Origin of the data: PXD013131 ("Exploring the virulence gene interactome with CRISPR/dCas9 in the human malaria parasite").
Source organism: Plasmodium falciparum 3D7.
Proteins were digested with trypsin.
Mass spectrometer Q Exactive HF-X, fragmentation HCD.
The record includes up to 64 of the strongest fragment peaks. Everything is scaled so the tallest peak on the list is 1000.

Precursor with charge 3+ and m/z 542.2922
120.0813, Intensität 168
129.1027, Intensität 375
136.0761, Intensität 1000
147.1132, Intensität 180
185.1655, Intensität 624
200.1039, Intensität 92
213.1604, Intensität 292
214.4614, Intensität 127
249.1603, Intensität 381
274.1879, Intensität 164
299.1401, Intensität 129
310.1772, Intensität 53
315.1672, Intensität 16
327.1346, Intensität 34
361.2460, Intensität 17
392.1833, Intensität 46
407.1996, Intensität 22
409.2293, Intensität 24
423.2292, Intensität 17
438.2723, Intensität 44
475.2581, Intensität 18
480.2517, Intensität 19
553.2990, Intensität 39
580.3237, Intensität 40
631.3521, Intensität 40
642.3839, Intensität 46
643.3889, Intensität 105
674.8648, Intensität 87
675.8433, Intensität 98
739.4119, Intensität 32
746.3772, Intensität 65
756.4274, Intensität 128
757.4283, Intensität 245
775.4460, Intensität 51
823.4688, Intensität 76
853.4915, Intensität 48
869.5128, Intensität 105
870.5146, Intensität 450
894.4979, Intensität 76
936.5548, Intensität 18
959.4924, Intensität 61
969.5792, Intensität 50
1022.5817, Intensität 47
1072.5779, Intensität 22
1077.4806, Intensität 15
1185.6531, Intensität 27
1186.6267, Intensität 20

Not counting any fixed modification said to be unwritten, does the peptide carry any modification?
None.

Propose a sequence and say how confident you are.
LYYYKDLIDKYK
Conf.: confident, 99%

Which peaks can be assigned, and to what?
- 147.1132: y1
- 310.1772: y2
- 438.2723: y3
- 553.2990: y4
- 894.4979: y7
- 1022.5817: y8
- 1185.6531: y9
- 674.8648: y10^2+
- 959.4924: b7
- 480.2517: b7^2+
- 1072.5779: b8
- 129.1027: y1-H2O
- 249.1603: a2
- 136.0761: immonium Y

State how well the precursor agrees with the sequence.
Theory gives m/z 542.2922; the error is then 0.0 ppm.

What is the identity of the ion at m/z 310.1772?
The annotation at m/z 310.1772 is y2, which stands for the last 2 residues (YK), charge 1+.

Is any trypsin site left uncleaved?
Total missed: 2 (after K5 and K10).

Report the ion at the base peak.
Identity of m/z 136.0761: immonium Y - the immonium ion of tyrosine.